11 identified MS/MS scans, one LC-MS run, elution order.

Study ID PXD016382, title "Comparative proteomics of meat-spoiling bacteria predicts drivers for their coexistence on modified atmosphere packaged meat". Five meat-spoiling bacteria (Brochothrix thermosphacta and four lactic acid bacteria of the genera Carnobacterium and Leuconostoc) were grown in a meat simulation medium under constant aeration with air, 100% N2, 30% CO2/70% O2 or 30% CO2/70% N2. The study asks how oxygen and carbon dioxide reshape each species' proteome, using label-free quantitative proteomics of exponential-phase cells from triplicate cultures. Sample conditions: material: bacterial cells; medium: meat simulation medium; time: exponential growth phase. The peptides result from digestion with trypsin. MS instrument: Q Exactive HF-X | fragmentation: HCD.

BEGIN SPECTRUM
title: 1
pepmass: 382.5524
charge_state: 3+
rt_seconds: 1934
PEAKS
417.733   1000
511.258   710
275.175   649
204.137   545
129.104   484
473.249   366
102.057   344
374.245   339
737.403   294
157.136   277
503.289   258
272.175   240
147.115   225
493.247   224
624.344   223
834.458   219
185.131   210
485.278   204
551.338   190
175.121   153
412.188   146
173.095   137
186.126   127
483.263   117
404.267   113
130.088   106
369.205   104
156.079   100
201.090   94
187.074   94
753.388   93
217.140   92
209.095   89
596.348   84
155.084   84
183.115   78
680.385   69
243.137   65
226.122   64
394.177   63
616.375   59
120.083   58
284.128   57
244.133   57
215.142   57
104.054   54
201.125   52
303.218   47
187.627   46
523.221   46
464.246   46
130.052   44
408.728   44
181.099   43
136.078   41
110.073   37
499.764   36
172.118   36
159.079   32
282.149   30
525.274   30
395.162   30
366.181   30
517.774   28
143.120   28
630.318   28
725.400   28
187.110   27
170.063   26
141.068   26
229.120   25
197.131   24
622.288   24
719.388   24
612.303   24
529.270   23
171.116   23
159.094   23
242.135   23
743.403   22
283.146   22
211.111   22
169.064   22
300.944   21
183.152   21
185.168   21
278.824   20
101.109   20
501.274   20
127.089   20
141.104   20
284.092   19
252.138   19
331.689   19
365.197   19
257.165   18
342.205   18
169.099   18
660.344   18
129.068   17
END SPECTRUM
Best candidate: EGDKVLEVAGK picked at isotope +1
P(correct): 99%
Modifications: none; Elemental formula: C49H85N13O18
Assignments: 101.11 immonium K, 102.06 a1, 129.10 y1-H2O, 130.09 y1-NH3, 147.12 y1, 159.08 a2, 169.06 b2-H2O, 186.13 y2-H2O, 187.07 b2, 187.11 y2-NH3, 187.63 y4^2+, 204.14 y2, 257.17 y3-H2O, 275.18 y3, 284.09 b3-H2O, 342.21 int(VLE), 374.25 y4, 412.19 b4-H2O, 485.28 y5-H2O, 499.76 b10^2+, 501.27 a5, 503.29 y5, 511.26 b5-H2O, 529.27 b5, 616.38 y6, 624.34 b6-H2O, 753.39 b7-H2O

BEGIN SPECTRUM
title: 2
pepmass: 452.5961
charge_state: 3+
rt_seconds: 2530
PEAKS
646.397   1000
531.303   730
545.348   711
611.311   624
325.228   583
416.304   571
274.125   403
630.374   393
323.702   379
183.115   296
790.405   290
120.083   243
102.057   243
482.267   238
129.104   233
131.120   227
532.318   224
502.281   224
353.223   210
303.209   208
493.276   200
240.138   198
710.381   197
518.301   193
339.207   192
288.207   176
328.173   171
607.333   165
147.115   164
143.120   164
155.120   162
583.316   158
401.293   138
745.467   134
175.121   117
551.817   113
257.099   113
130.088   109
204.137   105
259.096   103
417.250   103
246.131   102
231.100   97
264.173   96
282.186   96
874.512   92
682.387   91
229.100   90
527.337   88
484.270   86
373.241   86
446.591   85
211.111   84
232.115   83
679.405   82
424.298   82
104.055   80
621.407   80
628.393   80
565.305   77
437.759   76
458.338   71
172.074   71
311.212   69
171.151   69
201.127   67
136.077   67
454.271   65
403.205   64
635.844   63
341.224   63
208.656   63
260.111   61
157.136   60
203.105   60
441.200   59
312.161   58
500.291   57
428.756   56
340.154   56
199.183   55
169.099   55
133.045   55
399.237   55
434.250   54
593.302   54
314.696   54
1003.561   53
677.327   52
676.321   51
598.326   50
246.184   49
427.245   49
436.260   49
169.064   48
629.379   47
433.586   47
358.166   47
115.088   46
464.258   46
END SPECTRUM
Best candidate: GLT[Dehydrated]VEEVTELRK
P(correct): 85%
Competing matches: something else - 15%
Modifications: dehydration on T3; Elemental formula: C59H102N16O20
Assignments: 102.06 immonium E, 129.10 y1-H2O, 130.09 y1-NH3, 143.12 a2, 147.12 y1, 208.66 y3^2+, 264.17 y4-H2O^2+, 312.16 int(T[Dehydrated]VE), 314.70 y5-H2O^2+, 323.70 y5^2+, 325.23 a4, 340.15 int(VEE-H2O), 353.22 b4, 358.17 int(VEE), 373.24 y6^2+, 416.30 y3, 428.76 y7-H2O^2+, 433.59 y11^3+, 437.76 y7^2+, 441.20 int(T[Dehydrated]VEE), 446.59 precursor-H2O^3+, 454.27 a5, 464.26 b5-H2O, 482.27 b5, 493.28 y8-H2O^2+, 500.29 int(TELR), 502.28 y8^2+, 527.34 y4-H2O, 545.35 y4, 551.82 y9^2+, 583.32 a6, 593.30 b6-H2O, 611.31 b6, 646.40 y5, 682.39 a7, 710.38 b7, 745.47 y6, 874.51 y7, 1003.56 y8

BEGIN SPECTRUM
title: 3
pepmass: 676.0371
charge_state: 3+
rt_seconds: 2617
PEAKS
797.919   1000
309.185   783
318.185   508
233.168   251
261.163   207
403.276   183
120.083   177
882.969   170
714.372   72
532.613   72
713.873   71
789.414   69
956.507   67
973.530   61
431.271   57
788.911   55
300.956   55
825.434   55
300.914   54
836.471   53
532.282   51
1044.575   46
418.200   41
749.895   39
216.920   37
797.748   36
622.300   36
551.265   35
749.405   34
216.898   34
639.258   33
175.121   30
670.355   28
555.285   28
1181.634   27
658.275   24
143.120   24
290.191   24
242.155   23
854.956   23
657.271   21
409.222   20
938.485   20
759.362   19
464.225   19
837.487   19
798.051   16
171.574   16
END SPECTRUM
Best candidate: IFGIPASGTHAHSLVQAYR picked at isotope +1
P(correct): 99%
Modifications: none; Elemental formula: C92H141N27O25
Assignments: 120.08 immonium F, 175.12 y1, 233.17 a2, 261.16 b2, 290.19 a3, 318.19 b3, 403.28 a4, 409.22 y3, 431.27 b4, 551.27 int(PASGTH), 670.36 y12^2+, 713.87 y13^2+, 714.37 y13^2+ 13C, 788.91 y15-H2O^2+, 789.41 y15-NH3^2+, 797.92 y15^2+, 836.47 y7, 882.97 y17^2+, 956.51 y18^2+, 973.53 y8, 1044.58 y9, 1181.63 y10

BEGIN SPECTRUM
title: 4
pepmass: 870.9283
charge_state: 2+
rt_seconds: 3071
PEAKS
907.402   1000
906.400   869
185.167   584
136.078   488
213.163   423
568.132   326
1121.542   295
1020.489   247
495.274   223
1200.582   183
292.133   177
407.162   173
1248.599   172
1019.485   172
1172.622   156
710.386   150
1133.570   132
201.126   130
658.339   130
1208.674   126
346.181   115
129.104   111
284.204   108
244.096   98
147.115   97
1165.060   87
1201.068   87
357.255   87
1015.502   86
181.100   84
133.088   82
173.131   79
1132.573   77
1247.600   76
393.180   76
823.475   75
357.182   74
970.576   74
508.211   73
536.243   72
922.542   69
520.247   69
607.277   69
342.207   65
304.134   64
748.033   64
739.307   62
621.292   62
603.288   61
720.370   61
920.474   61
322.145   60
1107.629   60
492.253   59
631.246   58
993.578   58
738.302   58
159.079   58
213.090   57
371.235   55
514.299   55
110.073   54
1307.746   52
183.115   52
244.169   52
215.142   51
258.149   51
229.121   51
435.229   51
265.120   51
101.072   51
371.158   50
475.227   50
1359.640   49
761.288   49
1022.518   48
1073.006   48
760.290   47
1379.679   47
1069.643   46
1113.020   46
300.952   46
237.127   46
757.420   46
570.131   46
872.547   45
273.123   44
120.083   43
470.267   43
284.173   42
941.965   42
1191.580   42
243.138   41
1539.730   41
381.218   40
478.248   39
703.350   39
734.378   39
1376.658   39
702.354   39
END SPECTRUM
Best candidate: VTYQDLLPASDMEEK picked at isotope +2
P(correct): 99%
Modifications: none; Elemental formula: C75H119N17O28S
Assignments: 101.07 immonium Q, 129.10 y1-H2O, 136.08 immonium Y, 147.12 y1, 173.13 a2, 183.12 b2-H2O, 201.13 b2, 258.15 y2-H2O, 342.21 int(DLL), 346.18 b3-H2O, 357.18 int(QDL), 371.16 int(PASD), 393.18 int(TYQ), 407.16 int(YQD), 470.27 int(QDLL), 475.23 b4-NH3, 492.25 b4, 508.21 int(TYQD), 520.25 int(YQDL), 536.24 y4, 607.28 b5, 631.25 int(PASDME), 702.35 b6-H2O, 703.35 b6-H2O 13C, 720.37 b6, 738.30 y6, 739.31 y6 13C, 906.40 y8, 907.40 y8 13C, 1019.49 y9, 1020.49 y9 13C, 1132.57 y10, 1133.57 y10 13C, 1247.60 y11, 1248.60 y11 13C

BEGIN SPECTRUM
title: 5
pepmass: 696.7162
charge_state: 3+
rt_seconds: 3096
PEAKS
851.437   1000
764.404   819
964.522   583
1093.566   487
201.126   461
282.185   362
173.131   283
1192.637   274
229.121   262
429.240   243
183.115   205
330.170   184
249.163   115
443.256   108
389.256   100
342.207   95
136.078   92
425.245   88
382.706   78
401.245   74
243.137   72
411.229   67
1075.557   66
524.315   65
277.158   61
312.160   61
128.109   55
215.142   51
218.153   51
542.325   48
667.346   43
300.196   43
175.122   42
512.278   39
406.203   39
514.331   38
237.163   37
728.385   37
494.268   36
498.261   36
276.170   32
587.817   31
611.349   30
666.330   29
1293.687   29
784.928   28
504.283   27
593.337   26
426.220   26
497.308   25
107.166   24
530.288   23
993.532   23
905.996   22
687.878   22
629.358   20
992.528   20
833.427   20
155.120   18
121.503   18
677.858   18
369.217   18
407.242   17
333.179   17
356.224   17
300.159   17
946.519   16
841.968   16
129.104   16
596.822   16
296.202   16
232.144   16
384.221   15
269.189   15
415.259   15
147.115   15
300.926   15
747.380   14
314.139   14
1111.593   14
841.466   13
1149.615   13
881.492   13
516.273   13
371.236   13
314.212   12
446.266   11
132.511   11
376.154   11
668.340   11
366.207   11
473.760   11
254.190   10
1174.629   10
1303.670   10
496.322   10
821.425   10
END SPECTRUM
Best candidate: YLELLTSGVTEHQAVIDAK picked at isotope +1
P(correct): 99%
Modifications: none; Elemental formula: C93H151N23O31
Assignments: 129.10 y1-H2O, 136.08 immonium Y, 147.12 y1, 201.13 y2-NH3, 218.15 y2, 249.16 a2, 277.16 b2, 300.16 int(IDA), 312.16 int(VTE-H2O), 330.17 int(VTE), 333.18 y3, 356.22 int(LEL), 406.20 b3, 415.26 int(LLTS), 429.24 y4-NH3, 446.27 y4, 596.82 y11-H2O^2+, 677.86 y13^2+, 728.39 y14^2+, 784.93 y15^2+, 821.43 b15^2+, 841.47 y16^2+, 841.97 y16^2+ 13C, 881.49 y8, 906.00 y17^2+, 992.53 y9-H2O, 993.53 y9-H2O 13C, 1093.57 y10-H2O, 1111.59 y10, 1192.64 y11-H2O

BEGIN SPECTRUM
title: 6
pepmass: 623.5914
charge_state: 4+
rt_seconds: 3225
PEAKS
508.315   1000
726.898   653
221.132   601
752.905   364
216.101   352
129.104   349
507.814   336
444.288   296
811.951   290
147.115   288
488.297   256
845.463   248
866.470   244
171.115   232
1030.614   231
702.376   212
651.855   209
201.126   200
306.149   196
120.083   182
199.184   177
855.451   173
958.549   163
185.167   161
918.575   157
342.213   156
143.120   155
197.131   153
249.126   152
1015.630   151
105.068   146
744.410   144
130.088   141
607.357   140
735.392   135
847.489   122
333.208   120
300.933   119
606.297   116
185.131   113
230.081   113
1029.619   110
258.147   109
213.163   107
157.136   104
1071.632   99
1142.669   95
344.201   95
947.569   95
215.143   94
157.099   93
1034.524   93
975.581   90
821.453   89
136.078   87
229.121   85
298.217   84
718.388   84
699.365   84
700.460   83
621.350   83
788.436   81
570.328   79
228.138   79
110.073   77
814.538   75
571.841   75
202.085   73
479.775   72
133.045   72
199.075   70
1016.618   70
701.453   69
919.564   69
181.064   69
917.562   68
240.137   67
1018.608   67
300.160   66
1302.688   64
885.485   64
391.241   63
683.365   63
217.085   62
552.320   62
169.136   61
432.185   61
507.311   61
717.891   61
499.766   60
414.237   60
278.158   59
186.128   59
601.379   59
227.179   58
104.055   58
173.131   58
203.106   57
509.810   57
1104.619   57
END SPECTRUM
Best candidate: IGVTGLSMGGITTC[Carbamidomethyl]ALLTHYPSIK picked at isotope +1
P(correct): 99%
Modifications: carbamidomethylation on C14; Elemental formula: C110H184N28O33S2
Assignments: 104.06 immonium M, 110.07 immonium H, 129.10 y1-H2O, 130.09 y1-NH3, 133.05 immonium C(cam), 136.08 immonium Y, 143.12 a2, 147.12 y1, 171.12 b2, 228.14 int(GGI), 240.14 int(GVT-H2O), 258.15 int(GVT), 298.22 int(ALL), 444.29 y4, 479.78 y8^2+, 571.84 y10^2+, 607.36 y5, 651.86 y11^2+, 702.38 y12^2+, 744.41 y6, 752.91 y13^2+, 845.46 y7, 855.45 b10-H2O, 866.47 y16^2+, 958.55 y8, 1071.63 y9, 1142.67 y10

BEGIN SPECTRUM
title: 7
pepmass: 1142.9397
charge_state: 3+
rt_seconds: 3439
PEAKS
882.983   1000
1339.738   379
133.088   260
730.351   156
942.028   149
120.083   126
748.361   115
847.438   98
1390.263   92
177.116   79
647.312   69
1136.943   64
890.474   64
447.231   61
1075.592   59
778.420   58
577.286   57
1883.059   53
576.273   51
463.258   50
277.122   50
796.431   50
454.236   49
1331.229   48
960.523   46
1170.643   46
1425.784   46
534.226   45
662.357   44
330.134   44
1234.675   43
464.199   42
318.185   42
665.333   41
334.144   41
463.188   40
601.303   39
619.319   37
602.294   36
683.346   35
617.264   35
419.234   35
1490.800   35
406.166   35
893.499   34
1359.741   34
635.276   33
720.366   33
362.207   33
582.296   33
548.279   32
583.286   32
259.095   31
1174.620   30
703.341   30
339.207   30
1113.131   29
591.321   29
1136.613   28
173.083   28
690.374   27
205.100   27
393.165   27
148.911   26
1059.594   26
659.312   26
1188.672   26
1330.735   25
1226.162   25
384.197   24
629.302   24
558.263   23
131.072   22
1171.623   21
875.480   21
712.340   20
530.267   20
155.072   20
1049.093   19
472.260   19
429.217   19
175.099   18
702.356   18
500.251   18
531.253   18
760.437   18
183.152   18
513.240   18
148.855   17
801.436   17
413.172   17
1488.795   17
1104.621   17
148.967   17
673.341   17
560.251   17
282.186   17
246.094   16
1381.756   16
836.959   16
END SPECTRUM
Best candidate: LGFEEATPIQDQTIPLALEGKDVIGQAQTGTGK picked at isotope +1
P(correct): 90%
Modifications: none; Elemental formula: C150H245N39O52
Assignments: 120.08 immonium F, 205.10 int(GF), 259.10 int(EE), 277.12 int(FE), 282.19 int(PLA), 318.19 b3, 330.13 int(EEA), 334.14 int(GFE), 339.21 int(PIQ), 362.21 y4, 406.17 int(FEE), 419.23 a4, 429.22 b4-H2O, 447.23 b4, 454.24 int(PIQD), 463.19 int(GFEE), 463.26 y5, 548.28 a5, 558.26 b5-H2O, 576.27 b5, 582.30 int(PIQDQ), 591.32 y6, 619.32 a6, 629.30 b6-H2O, 647.31 b6, 662.36 y7, 683.35 int(PIQDQT), 720.37 a7, 730.35 b7-H2O, 748.36 b7, 801.44 y16^2+, 836.96 y17^2+, 847.44 y9, 893.50 y18^2+, 942.03 y19^2+, 960.52 y10, 1049.09 y21^2+, 1059.59 y11, 1104.62 y22-NH3^2+, 1113.13 y22^2+, 1136.61 precursor-H2O^3+, 1136.94 precursor-NH3^3+, 1170.64 y23^2+, 1174.62 y12, 1226.16 y24-NH3^2+, 1234.68 y24^2+, 1330.74 y26-H2O^2+, 1331.23 y26-NH3^2+, 1339.74 y26^2+, 1359.74 y14, 1381.76 y27-NH3^2+, 1390.26 y27^2+, 1425.78 y28^2+, 1488.80 y15, 1883.06 y19

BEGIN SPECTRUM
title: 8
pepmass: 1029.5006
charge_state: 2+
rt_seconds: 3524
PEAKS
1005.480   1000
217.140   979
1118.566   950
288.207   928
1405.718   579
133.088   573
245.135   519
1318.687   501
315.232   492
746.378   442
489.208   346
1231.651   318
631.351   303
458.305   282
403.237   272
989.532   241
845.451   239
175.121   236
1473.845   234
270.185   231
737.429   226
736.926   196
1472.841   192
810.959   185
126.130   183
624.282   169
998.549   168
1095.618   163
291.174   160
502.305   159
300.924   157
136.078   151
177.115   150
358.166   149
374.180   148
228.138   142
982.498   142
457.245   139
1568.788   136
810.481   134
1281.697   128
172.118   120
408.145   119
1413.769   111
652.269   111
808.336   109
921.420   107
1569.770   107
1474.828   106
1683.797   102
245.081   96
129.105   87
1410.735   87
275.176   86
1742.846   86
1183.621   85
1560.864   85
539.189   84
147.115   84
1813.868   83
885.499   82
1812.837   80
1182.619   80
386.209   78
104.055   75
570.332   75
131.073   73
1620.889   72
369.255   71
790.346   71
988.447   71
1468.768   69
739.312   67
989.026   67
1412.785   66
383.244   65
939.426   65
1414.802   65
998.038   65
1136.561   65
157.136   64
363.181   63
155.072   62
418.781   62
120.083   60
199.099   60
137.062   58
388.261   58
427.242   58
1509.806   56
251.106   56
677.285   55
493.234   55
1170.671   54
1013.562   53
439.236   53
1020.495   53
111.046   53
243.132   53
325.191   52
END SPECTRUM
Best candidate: MIEDYSSLLC[Carbamidomethyl]VDEVDIR picked at isotope +1
P(correct): 99%
Modifications: carbamidomethylation on C10; Elemental formula: C87H141N21O32S2
Assignments: 104.06 immonium M, 136.08 immonium Y, 175.12 y1, 217.14 a2, 245.08 int(ED), 245.14 b2, 251.11 int(YS), 288.21 y2, 358.17 int(IED), 374.18 b3, 386.21 y3-NH3, 403.24 y3, 408.15 int(EDY), 489.21 b4, 502.31 y4, 624.28 a5, 631.35 y5, 652.27 b5, 739.31 b6, 746.38 y6, 808.34 b7-H2O, 845.45 y7, 921.42 b8-H2O, 939.43 b8, 988.45 y8-NH3, 1005.48 y8, 1118.57 y9, 1231.65 y10, 1318.69 y11, 1405.72 y12, 1568.79 y13

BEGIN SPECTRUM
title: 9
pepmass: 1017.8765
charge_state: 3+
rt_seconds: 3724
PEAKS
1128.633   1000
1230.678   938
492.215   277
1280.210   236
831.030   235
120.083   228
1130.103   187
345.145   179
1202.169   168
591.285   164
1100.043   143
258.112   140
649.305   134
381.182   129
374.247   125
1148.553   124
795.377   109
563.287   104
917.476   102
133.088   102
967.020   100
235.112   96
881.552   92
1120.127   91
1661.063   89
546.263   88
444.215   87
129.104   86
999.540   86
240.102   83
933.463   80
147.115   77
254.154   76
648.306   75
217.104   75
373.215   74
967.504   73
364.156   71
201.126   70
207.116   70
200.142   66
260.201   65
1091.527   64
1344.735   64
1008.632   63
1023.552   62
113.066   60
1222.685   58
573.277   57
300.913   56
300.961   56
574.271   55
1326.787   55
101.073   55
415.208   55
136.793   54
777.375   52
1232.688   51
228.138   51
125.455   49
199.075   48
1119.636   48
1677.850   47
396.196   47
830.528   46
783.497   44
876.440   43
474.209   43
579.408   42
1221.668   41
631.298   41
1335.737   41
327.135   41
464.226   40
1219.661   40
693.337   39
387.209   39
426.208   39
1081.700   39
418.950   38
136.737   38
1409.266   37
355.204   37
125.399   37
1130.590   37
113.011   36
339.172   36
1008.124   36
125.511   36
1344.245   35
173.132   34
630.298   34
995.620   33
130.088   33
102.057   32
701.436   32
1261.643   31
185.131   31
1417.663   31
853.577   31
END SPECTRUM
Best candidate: FSEQVGFPLIVRPAFTLGGTGGGIC[Carbamidomethyl]DNLK picked at isotope +1
P(correct): 99%
Modifications: carbamidomethylation on C25; Elemental formula: C138H216N36O40S
Assignments: 101.07 immonium Q, 102.06 immonium E, 120.08 immonium F, 129.10 y1-H2O, 130.09 y1-NH3, 147.12 y1, 200.14 int(QV-CO), 207.12 a2, 217.10 b2-H2O, 228.14 int(QV), 235.11 b2, 240.10 int(EQ-H2O), 258.11 int(EQ), 260.20 y2, 327.14 int(SEQ-H2O), 345.15 int(SEQ), 364.16 b3, 374.25 y3, 444.22 int(SEQV), 474.21 b4-H2O, 492.22 b4, 546.26 y11^2+, 563.29 a5, 573.28 b5-H2O, 579.41 int(PLIVR), 591.29 b5, 630.30 b6-H2O, 631.30 y5-H2O, 648.31 b6, 649.31 y5, 777.38 b7-H2O, 795.38 b7, 876.44 y8, 917.48 y18^2+, 933.46 y9, 967.02 y19^2+, 1023.55 y20^2+, 1091.53 y11, 1119.64 y22-H2O^2+, 1120.13 y22-NH3^2+, 1128.63 y22^2+, 1148.55 y12, 1202.17 y23^2+, 1221.67 y24-H2O^2+, 1230.68 y24^2+, 1261.64 y13, 1280.21 y25^2+, 1335.74 y26-NH3^2+, 1344.25 y26^2+, 1344.74 y26^2+ 13C, 1677.85 y17

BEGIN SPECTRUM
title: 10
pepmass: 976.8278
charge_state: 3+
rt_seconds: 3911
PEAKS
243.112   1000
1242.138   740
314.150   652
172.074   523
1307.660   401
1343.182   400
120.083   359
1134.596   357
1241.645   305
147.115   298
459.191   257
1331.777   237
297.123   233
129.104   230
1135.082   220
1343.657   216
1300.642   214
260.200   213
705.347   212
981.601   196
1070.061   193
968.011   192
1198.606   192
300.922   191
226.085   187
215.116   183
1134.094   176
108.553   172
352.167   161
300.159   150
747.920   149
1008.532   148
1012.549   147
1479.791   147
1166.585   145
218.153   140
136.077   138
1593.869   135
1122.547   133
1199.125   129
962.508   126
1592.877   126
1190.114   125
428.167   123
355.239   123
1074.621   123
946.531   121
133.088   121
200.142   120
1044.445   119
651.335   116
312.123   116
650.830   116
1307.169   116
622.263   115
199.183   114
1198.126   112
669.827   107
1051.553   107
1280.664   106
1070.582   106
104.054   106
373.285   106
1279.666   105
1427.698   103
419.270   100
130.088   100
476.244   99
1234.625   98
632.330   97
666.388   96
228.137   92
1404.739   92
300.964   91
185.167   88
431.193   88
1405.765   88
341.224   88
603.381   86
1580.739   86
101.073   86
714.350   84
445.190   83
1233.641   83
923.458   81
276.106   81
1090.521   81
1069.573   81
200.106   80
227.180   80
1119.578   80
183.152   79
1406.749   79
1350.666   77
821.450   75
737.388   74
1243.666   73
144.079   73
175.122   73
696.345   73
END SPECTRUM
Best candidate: NGAAMSQEDVTMVLSLIDKYQGVEEAK picked at isotope +2
P(correct): 95%
Competing matches: NGAAMSQ[Deamidated]EDVTMVLSLIDKYQGVEEAK picked at isotope +1 - 5%
Modifications: none; Elemental formula: C124H204N32O45S2
Assignments for the first candidate: 101.07 immonium Q, 104.05 immonium M, 129.10 y1-H2O, 130.09 y1-NH3, 136.08 immonium Y, 144.08 a2, 147.12 y1, 172.07 b2, 200.11 int(GAA), 200.14 y2-H2O, 215.12 a3, 218.15 y2, 226.09 b3-NH3, 243.11 b3, 297.12 b4-NH3, 314.15 b4, 428.17 b5-NH3, 445.19 b5, 476.24 y4, 632.33 y6, 923.46 y8, 1051.55 y9, 1069.57 y19^2+, 1134.09 y20^2+, 1134.60 y20^2+ 13C, 1166.59 y10, 1198.13 y21^2+, 1241.65 y22^2+, 1242.14 y22^2+ 13C, 1279.67 y11, 1280.66 y11 13C, 1307.17 y23^2+, 1307.66 y23^2+ 13C, 1479.79 y13, 1592.88 y14, 1593.87 y14 13C

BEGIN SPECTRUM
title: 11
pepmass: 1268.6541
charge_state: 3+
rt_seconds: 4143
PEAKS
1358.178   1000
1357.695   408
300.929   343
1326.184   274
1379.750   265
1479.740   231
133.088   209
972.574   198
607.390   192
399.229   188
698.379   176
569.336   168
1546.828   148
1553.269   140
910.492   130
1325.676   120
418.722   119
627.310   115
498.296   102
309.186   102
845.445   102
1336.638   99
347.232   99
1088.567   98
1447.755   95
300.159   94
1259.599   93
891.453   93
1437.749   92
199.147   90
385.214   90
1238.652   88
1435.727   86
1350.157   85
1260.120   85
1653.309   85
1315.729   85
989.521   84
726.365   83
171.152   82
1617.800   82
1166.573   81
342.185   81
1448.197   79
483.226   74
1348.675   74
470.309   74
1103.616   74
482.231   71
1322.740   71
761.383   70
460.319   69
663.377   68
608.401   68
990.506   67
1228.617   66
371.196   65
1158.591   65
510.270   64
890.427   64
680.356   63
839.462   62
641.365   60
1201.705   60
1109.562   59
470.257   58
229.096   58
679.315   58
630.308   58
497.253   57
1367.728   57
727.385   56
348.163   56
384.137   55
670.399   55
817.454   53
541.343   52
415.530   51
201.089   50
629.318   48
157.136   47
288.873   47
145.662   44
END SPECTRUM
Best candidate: VVEGLAEFSGVPVWN[Deamidated]GLTDEWHPTQM[Oxidation]IADFLTVK picked at isotope +1
P(correct): 90%
Modifications: deamidation on N15 and oxidation on M26; Elemental formula: C175H260N40O53S
Assignments: 171.15 a2, 199.15 b2, 300.16 int(EGL), 347.23 y3, 371.20 int(EGLA), 385.21 b4, 399.23 int(VEGL), 460.32 y4, 498.30 b5, 541.34 a6, 569.34 b6, 607.39 y5, 698.38 b7, 817.45 a8, 845.45 b8, 989.52 b10, 1088.57 b11, 1109.56 y19^2+, 1260.12 y21^2+, 1326.18 y23-CH4SO^2+, 1358.18 y23^2+, 1379.75 y12, 1479.74 y26^2+, 1553.27 y27^2+, 1617.80 y28^2+, 1653.31 y29^2+